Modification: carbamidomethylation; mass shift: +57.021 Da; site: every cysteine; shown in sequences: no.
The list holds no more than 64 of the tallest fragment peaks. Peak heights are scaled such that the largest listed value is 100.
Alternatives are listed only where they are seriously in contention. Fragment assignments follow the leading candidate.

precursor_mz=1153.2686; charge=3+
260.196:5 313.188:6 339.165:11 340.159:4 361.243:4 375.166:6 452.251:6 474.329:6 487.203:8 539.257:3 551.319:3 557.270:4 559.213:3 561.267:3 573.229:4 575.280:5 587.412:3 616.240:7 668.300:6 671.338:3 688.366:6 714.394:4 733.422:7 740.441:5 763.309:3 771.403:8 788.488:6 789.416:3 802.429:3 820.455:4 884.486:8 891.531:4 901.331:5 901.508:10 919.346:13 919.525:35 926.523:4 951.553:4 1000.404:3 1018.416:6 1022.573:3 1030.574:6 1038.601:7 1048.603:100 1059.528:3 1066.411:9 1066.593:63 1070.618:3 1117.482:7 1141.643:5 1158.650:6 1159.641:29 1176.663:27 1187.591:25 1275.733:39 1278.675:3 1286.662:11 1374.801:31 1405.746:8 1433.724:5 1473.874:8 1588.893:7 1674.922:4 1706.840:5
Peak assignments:
y(2)	260.20
y(3)	361.24
y(4)	474.33
y(5)	587.41
y(7)	788.49
y(8)	951.55
y(9)	1048.60
y(10)	1176.66
y(11)	1275.73
y(12)	1374.80
y(13)	1473.87
y(14)	1588.89
b(6)	733.42
b(7)	820.46
b(8)	919.53
b(9)	1066.59
b(12)	1405.75
y(10)-H2O	1158.65
y(10)-NH3	1159.64
y(21)-H2O 2+	1187.59
b(8)-H2O	901.51
a(8)	891.53
a(9)	1038.60
internal-PNQ	340.16
internal-PYN	375.17
internal-PYNSL	575.28
internal-PNQM(+15.99)E	616.24
internal-PYNSLL	688.37
Likeliest peptide: KLVQTYSVFPNQM(+15.99)ETSDVVVQPYNSLLTLK
Estimated probability: 99%
Theoretical neutral mass: 3456.7851 Da
Error: -0.3 ppm
Bond coverage: 17 of 29
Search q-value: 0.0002
Neutral mass: 3456.784 Da

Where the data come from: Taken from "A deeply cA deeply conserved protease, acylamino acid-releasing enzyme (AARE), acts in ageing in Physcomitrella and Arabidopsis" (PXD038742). Protonema extracts; anti-GFP (GFP-Trap) immunoprecipitation of Citrine-tagged AARE; SDS-PAGE band excision or on-bead trypsin digestion, C18 StageTips; nanoLC-MS/MS on Orbitrap Q Exactive Plus; Mascot and MaxQuant label-free quantification. Recorded for this sample: organism: Physcomitrella patens. The digest was prepared with trypsin.